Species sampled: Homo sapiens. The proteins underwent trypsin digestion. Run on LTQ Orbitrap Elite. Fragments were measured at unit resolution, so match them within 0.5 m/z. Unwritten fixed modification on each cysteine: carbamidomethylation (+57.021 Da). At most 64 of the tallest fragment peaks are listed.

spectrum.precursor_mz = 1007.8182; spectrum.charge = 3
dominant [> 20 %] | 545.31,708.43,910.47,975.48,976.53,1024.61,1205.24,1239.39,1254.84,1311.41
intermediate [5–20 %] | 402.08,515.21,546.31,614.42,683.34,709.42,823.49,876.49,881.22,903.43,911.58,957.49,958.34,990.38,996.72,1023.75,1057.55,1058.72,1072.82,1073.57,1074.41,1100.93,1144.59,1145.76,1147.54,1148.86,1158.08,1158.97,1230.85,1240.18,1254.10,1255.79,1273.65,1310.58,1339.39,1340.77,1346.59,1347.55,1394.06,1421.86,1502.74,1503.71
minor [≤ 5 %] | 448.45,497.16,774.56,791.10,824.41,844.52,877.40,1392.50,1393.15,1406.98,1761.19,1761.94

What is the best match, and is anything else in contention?
SGDAAIVDM(+15.99)VPGK(+4.03)PMCVESFSDYPPLGR(+6.02) (99%)

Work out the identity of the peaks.
1239.39  b23^2
975.48  b10 or y17^2
545.31  y5
910.47  y8
708.43  y6
881.22  y15^2
1254.10  y22^2
1144.59  y10
957.49  b10-H2O
1057.55  y9
1310.58  y23^2
958.34  b10-H2O iso1
1273.65  y11
709.42  y6 iso1
1147.54  y20^2
1346.59  y24^2
1073.57  y19^2
911.58  y8 iso1
1058.72  y9 iso1
402.08  b5
876.49  b9
823.49  y7
546.31  y5 iso1
515.21  b6
1145.76  y10 iso1
614.42  b7
1340.77  b14-H2O
448.45  y4
824.41  y7 iso1
497.16  b6-H2O

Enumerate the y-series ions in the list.
y4, y5, y6, y7, y8, y9, y10, y11, y15, y19, y20, y22, y23 and y24.

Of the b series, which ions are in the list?
b5, b6, b7, b9 and b23.